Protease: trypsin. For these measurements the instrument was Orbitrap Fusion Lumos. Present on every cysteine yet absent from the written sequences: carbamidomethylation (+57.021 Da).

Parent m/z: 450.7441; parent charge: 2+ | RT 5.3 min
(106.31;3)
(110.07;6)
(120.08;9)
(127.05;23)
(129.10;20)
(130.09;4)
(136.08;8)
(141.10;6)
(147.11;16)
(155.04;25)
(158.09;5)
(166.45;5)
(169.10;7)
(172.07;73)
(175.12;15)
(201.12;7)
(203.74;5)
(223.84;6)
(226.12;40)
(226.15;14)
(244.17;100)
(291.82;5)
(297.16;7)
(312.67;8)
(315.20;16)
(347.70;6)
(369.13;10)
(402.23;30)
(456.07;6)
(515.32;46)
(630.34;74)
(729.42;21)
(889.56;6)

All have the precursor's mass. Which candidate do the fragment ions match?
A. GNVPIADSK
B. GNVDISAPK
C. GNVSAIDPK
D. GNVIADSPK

Candidate B.

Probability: 99%
Assigned peaks: 129.10 (y1-H2O) | 130.09 (y1-NH3) | 141.10 (int(AP-CO)) | 147.11 (y1) | 155.04 (b2-NH3) | 169.10 (int(AP)) | 172.07 (b2) | 201.12 (int(IS)) | 226.15 (y2-H2O) | 244.17 (y2) | 315.20 (y3) | 402.23 (y4) | 515.32 (y5) | 630.34 (y6) | 729.42 (y7)